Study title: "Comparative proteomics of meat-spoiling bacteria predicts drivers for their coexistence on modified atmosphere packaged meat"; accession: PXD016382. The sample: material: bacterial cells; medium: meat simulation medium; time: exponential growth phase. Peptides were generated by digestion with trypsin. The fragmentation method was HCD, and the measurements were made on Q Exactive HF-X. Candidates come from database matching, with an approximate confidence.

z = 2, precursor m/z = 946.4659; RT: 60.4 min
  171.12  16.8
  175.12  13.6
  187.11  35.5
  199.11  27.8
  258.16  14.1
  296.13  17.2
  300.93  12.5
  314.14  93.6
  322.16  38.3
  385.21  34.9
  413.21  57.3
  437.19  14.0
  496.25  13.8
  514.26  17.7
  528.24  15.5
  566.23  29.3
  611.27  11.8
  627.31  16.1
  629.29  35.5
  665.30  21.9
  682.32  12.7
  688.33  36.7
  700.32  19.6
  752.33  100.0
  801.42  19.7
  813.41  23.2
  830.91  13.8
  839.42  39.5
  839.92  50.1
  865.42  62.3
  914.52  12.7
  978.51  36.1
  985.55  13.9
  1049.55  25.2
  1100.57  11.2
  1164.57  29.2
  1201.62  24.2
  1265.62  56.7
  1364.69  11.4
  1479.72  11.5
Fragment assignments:
175.12  y1
322.16  y2
437.19  y3
566.23  y4
665.30  y5
752.33  y6
865.42  y7
978.51  y8
1049.55  y9
1164.57  y10
1265.62  y11
1364.69  y12
1479.72  y13
839.42  y15++
413.21  b4
528.24  b5
627.31  b6
258.16  y2-CH4SO
688.33  y6-CH4SO
801.42  y7-CH4SO
985.55  y9-CH4SO
1100.57  y10-CH4SO
1201.62  y11-CH4SO
830.91  y15-NH3++
187.11  a2
385.21  a4
171.12  PT-CO internal
199.11  PT internal
296.13  PTD-H2O internal
314.14  PTD internal
514.26  PTDVT internal
629.29  PTDVTD internal
839.92  y15++ M+1
Top candidate: DVPTDVTDALISVEDM(ox)R (very high)
Molecular formula: C78H130N20O32S; Error: +15.4 ppm; Cleavages seen: 14 of 16; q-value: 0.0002; Neutral mass: 1890.917 Da